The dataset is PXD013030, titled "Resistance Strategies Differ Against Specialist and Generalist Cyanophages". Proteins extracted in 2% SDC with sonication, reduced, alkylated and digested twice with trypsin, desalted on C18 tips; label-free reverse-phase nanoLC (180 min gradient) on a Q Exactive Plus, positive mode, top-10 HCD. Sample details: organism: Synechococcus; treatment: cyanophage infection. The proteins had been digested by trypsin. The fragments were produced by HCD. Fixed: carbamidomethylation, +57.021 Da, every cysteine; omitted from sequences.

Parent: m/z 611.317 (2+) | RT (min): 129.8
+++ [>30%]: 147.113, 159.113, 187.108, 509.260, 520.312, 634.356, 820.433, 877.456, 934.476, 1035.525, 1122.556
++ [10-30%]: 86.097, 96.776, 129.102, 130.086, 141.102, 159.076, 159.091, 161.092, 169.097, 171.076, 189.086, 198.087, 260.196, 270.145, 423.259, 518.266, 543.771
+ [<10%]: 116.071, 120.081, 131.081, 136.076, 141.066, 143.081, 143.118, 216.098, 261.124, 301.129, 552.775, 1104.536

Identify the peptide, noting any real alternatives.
{"VSTGGWNPYLK": "99%"}

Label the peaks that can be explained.
| m/z | ion |
|---|---|
| 147.113 | y1 |
| 260.196 | y2 |
| 423.259 | y3 |
| 520.312 | y4 |
| 634.356 | y5 |
| 820.433 | y6 |
| 877.456 | y7 |
| 934.476 | y8 |
| 1035.525 | y9 |
| 518.266 | y9++ |
| 1122.556 | y10 |
| 187.108 | b2 |
| 129.102 | y1-H2O |
| 130.086 | y1-NH3 |
| 509.260 | y9-H2O++ |
| 1104.536 | y10-H2O |
| 552.775 | y10-H2O++ |
| 169.097 | b2-H2O |
| 270.145 | b3-H2O |
| 159.113 | a2 |
| 131.081 | int TG-CO |
| 141.066 | int TG-H2O |
| 159.076 | int TG |
| 161.092 | int ST-CO |
| 171.076 | int ST-H2O |
| 189.086 | int ST |
| 198.087 | int TGG-H2O |
| 216.098 | int TGG |
| 261.124 | int PY |
| 301.129 | int WN |
| 86.097 | imm(L/I) |
| 136.076 | imm(Y) |
| 159.091 | imm(W) |

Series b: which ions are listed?
b2.

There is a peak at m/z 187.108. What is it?
The ion b2 accounts for m/z 187.108: the first 2 residues (VS), charge 1+.

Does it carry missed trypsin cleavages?
Zero.